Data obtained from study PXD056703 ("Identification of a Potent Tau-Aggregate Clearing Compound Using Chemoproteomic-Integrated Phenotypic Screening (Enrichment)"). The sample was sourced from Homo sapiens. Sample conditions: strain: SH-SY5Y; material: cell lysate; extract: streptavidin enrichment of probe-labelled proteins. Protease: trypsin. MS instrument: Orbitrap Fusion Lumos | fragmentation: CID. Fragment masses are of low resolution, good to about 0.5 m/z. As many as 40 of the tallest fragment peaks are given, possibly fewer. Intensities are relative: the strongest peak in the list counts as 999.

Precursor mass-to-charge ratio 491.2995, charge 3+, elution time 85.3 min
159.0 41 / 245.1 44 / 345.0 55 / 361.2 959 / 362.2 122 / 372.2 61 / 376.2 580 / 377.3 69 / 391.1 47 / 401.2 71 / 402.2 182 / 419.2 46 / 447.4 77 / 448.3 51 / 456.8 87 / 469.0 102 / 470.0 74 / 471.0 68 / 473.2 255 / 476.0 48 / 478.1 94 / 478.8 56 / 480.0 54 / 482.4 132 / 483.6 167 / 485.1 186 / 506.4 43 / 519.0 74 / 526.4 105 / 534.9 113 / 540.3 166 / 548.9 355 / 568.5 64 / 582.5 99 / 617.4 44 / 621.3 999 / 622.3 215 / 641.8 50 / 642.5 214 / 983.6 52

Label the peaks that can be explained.
- 376.2: y1
- 245.1: y2(2+)
- 419.2: y5(2+)
- 476.0: y6(2+)
- 456.8: b8(2+)
- 983.6: b9
- 548.9: b10(2+)
- 617.4: b6-H2O
- 377.3: y1 isotope

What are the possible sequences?
TIHGLIYNALK(+229.16) [strong, 95%]

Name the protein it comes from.
Serine/threonine-protein phosphatase 2A 56 kDa regulatory subunit delta isoform (PPP2R5D, Q14738), residues 461 to 471 (shared; other genes: 1).